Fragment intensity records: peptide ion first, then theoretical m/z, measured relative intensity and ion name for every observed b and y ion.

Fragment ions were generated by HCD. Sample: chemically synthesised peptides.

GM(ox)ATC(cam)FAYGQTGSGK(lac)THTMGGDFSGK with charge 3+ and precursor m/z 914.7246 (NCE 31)
147.113 25 y(1)
204.134 16 y(2)
205.064 88 b(2)
276.101 40 b(3)
291.166 63 y(3)
377.149 29 b(4)
438.235 68 y(4)
553.262 27 y(5)
610.283 19 y(6)
667.305 36 y(7)
669.311 17 y(12)²⁺
697.822 16 y(13)²⁺
798.345 20 y(8)
820.373 70 y(16)²⁺
884.402 10 y(17)²⁺
912.913 60 y(18)²⁺
975.370 9 b(9)
994.444 100 y(19)²⁺
1029.963 32 y(20)²⁺
1036.452 28 y(10)
1103.497 17 y(21)²⁺
1137.499 16 y(11)
1538.690 3 y(15)
1639.738 5 y(16)

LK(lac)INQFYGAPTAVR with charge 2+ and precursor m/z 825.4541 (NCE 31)
175.119 17 y(1)
274.187 5 y(2)
314.207 100 b(2)
336.195 1 y(7)²⁺
345.224 4 y(3)
427.292 17 b(3)
446.272 2 y(4)
490.266 1 b(7)²⁺
491.261 1 y(9)²⁺
518.777 1 b(8)²⁺
541.334 4 b(4)
543.325 26 y(5)
554.295 1 b(9)²⁺
612.312 1 y(11)²⁺
614.362 7 y(6)
669.393 5 b(5)
671.383 35 y(7)
816.461 2 b(6)
834.447 39 y(8)
979.525 1 b(7)
981.515 31 y(9)
1036.546 2 b(8)
1107.583 1 b(9)
1109.574 13 y(10)
1223.617 43 y(11)
1305.684 1 b(11)
1336.701 37 y(12)
1475.789 1 b(13)

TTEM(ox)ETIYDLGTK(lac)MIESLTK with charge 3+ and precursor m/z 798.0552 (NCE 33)
147.113 25 y(1)
203.103 12 b(2)
248.160 53 y(2)
332.145 3 b(3)
361.245 14 y(3)
411.225 3 y(7)²⁺
448.277 54 y(4)
479.181 14 b(4)
511.284 14 y(8)²⁺
561.807 4 y(9)²⁺
577.319 51 y(5)
608.223 14 b(5)
690.403 68 y(6)
709.271 18 b(6)
821.444 100 y(7)
822.355 25 b(7)
985.418 6 b(8)
1021.560 46 y(8)
1100.445 16 b(9)
1122.608 24 y(9)
1179.629 59 y(10)
1213.529 5 b(10)
1292.713 8 y(11)
1371.598 3 b(12)
1407.740 5 y(12)
1570.803 4 y(13)